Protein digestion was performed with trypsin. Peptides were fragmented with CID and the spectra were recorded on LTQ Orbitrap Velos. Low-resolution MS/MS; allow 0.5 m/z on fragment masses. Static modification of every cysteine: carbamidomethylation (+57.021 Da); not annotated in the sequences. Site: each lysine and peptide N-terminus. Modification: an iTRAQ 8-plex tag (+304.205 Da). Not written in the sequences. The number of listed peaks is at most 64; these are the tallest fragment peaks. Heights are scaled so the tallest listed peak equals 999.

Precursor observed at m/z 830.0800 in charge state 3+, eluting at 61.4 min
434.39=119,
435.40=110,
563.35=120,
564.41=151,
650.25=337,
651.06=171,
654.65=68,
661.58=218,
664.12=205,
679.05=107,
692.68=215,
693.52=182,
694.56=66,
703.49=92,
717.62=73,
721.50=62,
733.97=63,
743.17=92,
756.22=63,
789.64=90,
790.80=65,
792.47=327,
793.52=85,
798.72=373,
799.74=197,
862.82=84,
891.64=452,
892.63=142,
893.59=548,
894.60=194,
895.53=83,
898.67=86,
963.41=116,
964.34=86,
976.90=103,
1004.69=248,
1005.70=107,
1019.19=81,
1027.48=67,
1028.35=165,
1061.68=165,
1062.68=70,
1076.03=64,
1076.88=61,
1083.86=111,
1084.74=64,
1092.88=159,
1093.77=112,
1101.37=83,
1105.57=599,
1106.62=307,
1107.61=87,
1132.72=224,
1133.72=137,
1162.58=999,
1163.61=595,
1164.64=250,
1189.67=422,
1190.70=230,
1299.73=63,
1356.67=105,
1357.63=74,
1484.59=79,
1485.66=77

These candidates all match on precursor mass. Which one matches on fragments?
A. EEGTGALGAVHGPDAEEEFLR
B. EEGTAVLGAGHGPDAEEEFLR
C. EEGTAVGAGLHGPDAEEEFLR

Which one? B, EEGTAVLGAGHGPDAEEEFLR.

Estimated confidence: 99%
Fragment annotation: 434.39 b1, 435.40 y3, 563.35 b2, 564.41 y4, 650.25 y11^2+, 664.12 b11^2+, 679.05 y12^2+, 692.68 b12^2+, 703.49 b4-H2O, 721.50 b4, 733.97 y14-H2O^2+, 743.17 y14^2+, 789.64 b14-H2O^2+, 792.47 b5, 793.52 b5 13C, 798.72 b14^2+, 891.64 b6, 892.63 b6 13C, 893.59 y7, 894.60 y7 13C, 898.67 b16^2+, 963.41 b17^2+ or y19^2+, 1004.69 b7, 1005.70 b7 13C, 1027.48 b18^2+, 1028.35 y20^2+, 1061.68 b8, 1062.68 b8 13C, 1101.37 b19^2+, 1105.57 y9, 1106.62 y9 13C, 1132.72 b9, 1133.72 b9 13C, 1162.58 y10, 1163.61 y10 13C, 1189.67 b10, 1190.70 b10 13C, 1299.73 y11, 1356.67 y12, 1357.63 y12 13C